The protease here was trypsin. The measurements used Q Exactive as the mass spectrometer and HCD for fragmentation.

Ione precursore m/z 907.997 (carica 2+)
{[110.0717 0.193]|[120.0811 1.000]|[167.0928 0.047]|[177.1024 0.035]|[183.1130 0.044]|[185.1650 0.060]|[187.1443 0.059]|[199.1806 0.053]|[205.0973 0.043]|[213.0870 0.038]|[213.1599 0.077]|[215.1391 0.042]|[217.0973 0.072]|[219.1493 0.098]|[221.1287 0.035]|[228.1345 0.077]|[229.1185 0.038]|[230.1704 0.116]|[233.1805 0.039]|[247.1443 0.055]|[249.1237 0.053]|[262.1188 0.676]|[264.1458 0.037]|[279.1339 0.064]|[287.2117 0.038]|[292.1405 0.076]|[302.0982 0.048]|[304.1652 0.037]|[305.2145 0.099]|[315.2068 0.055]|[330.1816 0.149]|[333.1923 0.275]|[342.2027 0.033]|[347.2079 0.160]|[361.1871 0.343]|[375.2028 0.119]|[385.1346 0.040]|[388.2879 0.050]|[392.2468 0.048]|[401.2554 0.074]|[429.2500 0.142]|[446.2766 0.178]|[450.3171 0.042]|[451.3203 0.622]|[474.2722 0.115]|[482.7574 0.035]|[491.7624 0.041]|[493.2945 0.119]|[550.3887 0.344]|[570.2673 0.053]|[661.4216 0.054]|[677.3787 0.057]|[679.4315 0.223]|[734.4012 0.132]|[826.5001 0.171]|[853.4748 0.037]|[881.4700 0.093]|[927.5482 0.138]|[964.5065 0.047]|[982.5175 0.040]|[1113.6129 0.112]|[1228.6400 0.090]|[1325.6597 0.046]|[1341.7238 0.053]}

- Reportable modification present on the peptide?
  Yes. Modification(s): a TMTpro tag on K14.

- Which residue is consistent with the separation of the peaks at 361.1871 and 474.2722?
  The separation is 113.0851, consistent with leucine or isoleucine (L/I) at residue mass 113.0841.

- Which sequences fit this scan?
  GGFVLLDGETFEVK[TMTpro] [99%]

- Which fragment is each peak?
  F immonium 120.0811, b3 262.1188, y1 451.3203, y2 550.3887, b4 361.1871, a4 333.1923, y3 679.4315, a5 446.2766, y4 826.5001, y5 927.5482, b5 474.2722, y7 1113.6129, whole tag 305.2145, FV-CO internal 219.1493, y8 1228.6400, VL internal 213.1599, VL-CO internal 185.1650, FV internal 247.1443, y3-H2O 661.4216, y9 1341.7238, TF internal 249.1237, DGE internal 302.0982, GF internal 205.0973, LD internal 229.1185, GFV internal 304.1652, GF-CO internal 177.1024, TF-CO internal 221.1287, LLD internal 342.2027

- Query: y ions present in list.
  y1, y2, y3, y4, y5, y7, y8 and y9.

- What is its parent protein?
  Methanethiol oxidase (SELENBP1, Q13228), residues 161 to 174.